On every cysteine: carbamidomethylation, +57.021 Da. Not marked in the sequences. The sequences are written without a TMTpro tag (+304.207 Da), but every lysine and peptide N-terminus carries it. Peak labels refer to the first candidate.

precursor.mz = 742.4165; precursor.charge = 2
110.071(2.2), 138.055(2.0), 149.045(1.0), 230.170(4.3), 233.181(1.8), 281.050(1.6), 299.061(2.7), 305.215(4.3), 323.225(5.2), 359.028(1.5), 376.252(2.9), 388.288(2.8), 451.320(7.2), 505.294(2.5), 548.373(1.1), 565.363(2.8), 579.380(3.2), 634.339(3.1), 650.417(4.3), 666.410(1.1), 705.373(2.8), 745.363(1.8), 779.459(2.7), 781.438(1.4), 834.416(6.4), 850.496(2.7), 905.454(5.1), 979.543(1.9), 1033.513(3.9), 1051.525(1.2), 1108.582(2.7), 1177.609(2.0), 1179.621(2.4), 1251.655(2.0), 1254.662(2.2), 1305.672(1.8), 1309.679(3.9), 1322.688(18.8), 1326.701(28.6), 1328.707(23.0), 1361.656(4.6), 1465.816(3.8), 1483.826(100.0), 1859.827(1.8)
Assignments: whole tag = 305.215 | b1 = 376.252 | y1 = 451.320 | b2 = 505.294 | y2 = 579.380 | b3 = 634.339 | y3 = 650.417 | b4 = 705.373 | y4 = 779.459 | b5 = 834.416 | y5 = 850.496 | b6 = 905.454 | y6 = 979.543 | b7 = 1033.513 | y7 = 1108.582 | precursor = 1483.826
Leading candidate: AEEAEAQK, probability 0.99
Precursor error: +0.6 ppm
Taxon: Rattus norvegicus
Neutral mass: 1482.818 Da
Stretches of unproven order: none

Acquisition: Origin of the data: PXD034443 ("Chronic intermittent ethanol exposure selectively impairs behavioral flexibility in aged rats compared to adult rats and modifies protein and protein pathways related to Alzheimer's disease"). The sample originates from Rattus norvegicus. Conditions of this sample: material: hippocampus; time: young adult (8 weeks old at start); tmt mix: ethanol gavage and water gavage rats; fraction: 11. Digested with trypsin. The instrument used was Q Exactive HF.